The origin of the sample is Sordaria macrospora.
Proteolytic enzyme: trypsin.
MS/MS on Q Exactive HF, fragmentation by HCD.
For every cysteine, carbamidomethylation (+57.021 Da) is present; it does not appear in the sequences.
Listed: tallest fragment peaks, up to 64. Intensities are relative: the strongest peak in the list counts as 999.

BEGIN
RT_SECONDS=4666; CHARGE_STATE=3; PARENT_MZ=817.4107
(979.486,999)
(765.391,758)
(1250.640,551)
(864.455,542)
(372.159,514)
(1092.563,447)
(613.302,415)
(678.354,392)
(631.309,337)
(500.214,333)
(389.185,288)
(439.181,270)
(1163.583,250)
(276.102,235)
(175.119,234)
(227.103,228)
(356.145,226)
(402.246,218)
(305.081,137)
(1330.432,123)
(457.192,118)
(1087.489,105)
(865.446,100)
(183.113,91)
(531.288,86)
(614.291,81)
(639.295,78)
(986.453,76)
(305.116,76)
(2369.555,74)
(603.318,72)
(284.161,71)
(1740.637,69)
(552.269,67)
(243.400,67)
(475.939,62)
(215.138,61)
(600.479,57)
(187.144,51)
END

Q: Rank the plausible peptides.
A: ELM(ox)QLPEETISAIDVSFENIR
ID confidence: 99%

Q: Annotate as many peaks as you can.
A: 175.119 is y1, 215.138 is a2, 227.103 is int. PE, 276.102 is int. M(ox)Q, 356.145 is int. PEE, 372.159 is b3-H2O, 389.185 is int. LM(ox)Q, 402.246 is y3, 457.192 is int. PEET, 500.214 is b4-H2O, 531.288 is y4, 603.318 is a5, 613.302 is b5-H2O, 614.291 is b5-NH3, 631.309 is b5, 678.354 is y5, 765.391 is y6, 864.455 is y7, 979.486 is y8, 986.453 is b8, 1087.489 is b9, 1092.563 is y9, 1163.583 is y10, 1250.640 is y11